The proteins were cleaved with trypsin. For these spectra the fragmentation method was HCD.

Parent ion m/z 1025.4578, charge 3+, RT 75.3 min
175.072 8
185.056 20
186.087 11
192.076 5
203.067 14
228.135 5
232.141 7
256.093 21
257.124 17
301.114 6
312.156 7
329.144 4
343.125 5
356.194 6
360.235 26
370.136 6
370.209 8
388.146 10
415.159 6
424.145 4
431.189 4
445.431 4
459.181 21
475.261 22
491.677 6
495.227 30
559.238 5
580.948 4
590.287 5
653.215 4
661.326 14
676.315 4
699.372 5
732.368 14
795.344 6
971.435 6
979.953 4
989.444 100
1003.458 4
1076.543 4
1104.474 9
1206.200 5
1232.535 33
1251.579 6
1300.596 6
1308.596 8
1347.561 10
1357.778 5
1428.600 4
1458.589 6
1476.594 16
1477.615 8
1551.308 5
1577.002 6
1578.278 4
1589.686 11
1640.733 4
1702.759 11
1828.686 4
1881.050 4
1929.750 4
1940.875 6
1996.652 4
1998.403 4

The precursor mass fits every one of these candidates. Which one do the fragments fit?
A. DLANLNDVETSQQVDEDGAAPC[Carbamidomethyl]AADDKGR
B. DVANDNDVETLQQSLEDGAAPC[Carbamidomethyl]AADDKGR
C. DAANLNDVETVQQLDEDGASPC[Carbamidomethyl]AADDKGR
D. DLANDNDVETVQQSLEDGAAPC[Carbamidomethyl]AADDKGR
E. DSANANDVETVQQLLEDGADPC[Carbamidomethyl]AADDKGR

Answer: E
In terms of matched b and y ions, the counts are 9 for A, 8 for B, 8 for C, 8 for D and 21 for E.

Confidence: 99%
Fragment matches: 175.072 = a2 | 185.056 = b2-H2O | 186.087 = int(AN) | 203.067 = b2 | 228.135 = int(VQ) | 232.141 = y2 | 256.093 = b3-H2O | 257.124 = int(QQ) | 301.114 = int(AND) | 329.144 = int(NDV) | 356.194 = int(VQQ) | 360.235 = y3 | 370.136 = b4-H2O | 370.209 = int(QQL) | 388.146 = b4 | 415.159 = int(NAND) | 431.189 = a5 | 459.181 = b5 | 475.261 = y4 | 495.227 = y9²⁺ | 590.287 = y5 | 661.326 = y6 | 732.368 = y7 | 795.344 = y15²⁺ | 971.435 = y9-H2O | 979.953 = y18²⁺ | 989.444 = y9 | 1104.474 = y10 | 1232.535 = y12 | 1251.579 = y23²⁺ | 1308.596 = y24²⁺ | 1347.561 = y13 | 1458.589 = y14-H2O | 1476.594 = y14 | 1589.686 = y15 | 1702.759 = y16 | 1940.875 = y18-H2O